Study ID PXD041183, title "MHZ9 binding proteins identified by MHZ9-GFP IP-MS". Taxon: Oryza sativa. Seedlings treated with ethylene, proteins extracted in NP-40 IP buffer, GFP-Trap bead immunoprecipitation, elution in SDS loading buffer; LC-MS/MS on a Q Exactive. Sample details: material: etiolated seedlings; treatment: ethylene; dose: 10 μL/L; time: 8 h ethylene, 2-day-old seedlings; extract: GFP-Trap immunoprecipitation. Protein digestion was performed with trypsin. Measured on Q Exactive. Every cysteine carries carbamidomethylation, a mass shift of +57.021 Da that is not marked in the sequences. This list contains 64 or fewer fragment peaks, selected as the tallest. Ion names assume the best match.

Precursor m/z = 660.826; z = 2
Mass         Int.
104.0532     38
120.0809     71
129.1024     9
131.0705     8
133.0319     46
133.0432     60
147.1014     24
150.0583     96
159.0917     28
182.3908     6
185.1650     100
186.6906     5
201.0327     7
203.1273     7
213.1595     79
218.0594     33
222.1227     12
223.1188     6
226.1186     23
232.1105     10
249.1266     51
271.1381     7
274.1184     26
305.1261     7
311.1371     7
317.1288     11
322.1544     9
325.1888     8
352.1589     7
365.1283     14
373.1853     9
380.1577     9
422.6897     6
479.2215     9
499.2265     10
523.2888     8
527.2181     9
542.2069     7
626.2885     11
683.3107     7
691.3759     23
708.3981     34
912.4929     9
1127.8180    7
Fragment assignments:
150.0583  y1
249.1266  y2
213.1595  b2
708.3981  b8
912.4929  b10
523.2888  b6-NH3
691.3759  b8-NH3
185.1650  a2
218.0594  internal GC
226.1186  internal GPA
271.1381  internal VGN
317.1288  internal GCV
365.1283  internal FGC
373.1853  internal GPAF
104.0532  imm(M)
120.0809  imm(F)
133.0432  imm(C(cam))
ID: VIVGNGPAFGCVM - 0.85
Calculated monoisotopic mass: 1319.6366 Da
Intensity explained: 69%
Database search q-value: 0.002
Termini: one end was not made by the enzyme